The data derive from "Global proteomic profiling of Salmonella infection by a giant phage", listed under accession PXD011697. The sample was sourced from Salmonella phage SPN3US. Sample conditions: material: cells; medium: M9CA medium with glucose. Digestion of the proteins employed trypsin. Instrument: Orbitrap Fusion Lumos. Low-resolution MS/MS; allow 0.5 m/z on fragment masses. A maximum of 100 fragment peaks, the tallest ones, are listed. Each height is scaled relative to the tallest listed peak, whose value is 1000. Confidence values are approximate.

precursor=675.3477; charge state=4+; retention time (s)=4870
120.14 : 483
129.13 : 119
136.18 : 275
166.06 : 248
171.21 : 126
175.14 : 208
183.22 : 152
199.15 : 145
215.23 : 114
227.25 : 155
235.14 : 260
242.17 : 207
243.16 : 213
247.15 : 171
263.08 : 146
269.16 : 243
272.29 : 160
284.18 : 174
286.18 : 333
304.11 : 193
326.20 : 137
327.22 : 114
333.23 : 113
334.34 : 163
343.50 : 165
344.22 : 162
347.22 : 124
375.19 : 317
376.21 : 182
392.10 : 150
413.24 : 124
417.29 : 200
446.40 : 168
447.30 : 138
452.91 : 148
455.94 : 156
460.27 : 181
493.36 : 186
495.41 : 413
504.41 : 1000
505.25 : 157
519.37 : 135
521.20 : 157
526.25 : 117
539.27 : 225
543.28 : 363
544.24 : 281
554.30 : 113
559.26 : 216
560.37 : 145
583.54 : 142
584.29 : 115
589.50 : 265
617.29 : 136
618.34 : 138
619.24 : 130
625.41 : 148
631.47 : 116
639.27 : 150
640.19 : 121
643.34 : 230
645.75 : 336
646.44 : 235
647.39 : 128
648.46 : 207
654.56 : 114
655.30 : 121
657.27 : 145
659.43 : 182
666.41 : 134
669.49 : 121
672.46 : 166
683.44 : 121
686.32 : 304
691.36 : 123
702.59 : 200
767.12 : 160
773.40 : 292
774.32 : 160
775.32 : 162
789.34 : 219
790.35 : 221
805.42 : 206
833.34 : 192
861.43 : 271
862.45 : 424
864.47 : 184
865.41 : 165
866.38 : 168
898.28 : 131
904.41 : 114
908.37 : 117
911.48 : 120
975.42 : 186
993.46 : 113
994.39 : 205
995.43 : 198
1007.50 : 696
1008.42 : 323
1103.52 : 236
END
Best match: ERPGVM[Oxidation]FADM[Oxidation]ELIGIPHTIVIGDR
Confidence: 50%
Other candidates: ERPGVM[Oxidation]FADM[Oxidation]ELIGIPHTIVLGDR, 50%
The sequence fits with Ile and with Leu.
Annotated peaks for the first candidate:
- 175.14: y1
- 347.22: y3
- 460.27: y4
- 559.26: y5
- 672.46: y6
- 773.40: y7
- 1007.50: y9
- 504.41: y9++
- 645.75: y12++
- 702.59: y13++
- 767.12: y14++
- 286.18: b2
- 539.27: b5
- 686.32: b6
- 833.34: b7
- 417.29: b7++
- 904.41: b8
- 452.91: b8++
- 648.46: b11++
- 805.42: a7 or y22+++
- 120.14: imm(F)
- 774.32: y7 iso1
- 1008.42: y9 iso1